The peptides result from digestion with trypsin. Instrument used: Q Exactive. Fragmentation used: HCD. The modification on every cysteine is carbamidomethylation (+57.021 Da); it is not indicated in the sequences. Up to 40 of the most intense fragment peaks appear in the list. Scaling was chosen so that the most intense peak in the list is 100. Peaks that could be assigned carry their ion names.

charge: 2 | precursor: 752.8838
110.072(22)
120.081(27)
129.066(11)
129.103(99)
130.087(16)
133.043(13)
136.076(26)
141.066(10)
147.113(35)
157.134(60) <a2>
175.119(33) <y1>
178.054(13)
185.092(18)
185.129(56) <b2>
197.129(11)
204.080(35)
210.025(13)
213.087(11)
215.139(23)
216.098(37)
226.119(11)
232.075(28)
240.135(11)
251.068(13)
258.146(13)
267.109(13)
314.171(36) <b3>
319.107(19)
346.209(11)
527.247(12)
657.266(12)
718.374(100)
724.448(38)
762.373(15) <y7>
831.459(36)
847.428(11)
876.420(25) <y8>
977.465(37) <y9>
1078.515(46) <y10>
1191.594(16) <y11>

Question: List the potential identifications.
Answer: AIEITTNSQEATAR
Confidence in the match: 99%

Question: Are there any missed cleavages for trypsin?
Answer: Count: 0.

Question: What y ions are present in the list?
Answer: y1, y7, y8, y9, y10 and y11.